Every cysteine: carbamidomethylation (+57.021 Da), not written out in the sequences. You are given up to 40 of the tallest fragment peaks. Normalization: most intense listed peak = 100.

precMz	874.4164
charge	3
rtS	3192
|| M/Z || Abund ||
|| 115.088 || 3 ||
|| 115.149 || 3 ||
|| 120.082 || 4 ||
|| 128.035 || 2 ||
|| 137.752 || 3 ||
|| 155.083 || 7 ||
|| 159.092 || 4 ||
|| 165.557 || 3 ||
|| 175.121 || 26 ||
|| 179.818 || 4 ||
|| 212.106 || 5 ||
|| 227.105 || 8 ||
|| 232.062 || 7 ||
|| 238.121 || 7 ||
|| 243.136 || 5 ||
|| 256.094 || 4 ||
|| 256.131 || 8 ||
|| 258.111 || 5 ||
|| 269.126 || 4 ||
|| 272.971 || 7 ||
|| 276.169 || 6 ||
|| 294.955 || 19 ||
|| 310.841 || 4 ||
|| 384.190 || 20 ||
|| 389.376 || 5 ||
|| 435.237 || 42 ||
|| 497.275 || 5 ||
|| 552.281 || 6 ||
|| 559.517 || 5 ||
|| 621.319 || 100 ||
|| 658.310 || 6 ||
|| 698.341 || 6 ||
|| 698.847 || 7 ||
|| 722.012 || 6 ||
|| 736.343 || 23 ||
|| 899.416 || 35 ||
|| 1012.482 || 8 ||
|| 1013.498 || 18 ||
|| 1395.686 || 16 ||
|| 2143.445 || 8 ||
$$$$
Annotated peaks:
* 155.083 = internal GP
* 159.092 = immonium W
* 175.121 = y1
* 212.106 = internal GGP
* 227.105 = internal PE
* 238.121 = internal PGT-H2O
* 243.136 = internal LE
* 256.094 = b3-H2O
* 256.131 = internal PGT
* 384.190 = internal PGTQ
* 435.237 = y3
* 497.275 = internal PGTQL
* 621.319 = y4
* 698.341 = y11^2
* 698.847 = y11^2 isotope
* 736.343 = y5
* 899.416 = y6
* 1012.482 = y7
* 1395.686 = y11
Ranked matches:
- GESALELWGGPEPGTQLYDWPYR (90%)
PTMs: none | Elemental formula: C121H169N29O37 | Monoisotopic mass: 2620.2234 Da | Error: +1.5 ppm | Bonds covered: 7 of 22

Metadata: Species: Homo sapiens. MS2 fragmentation method: HCD.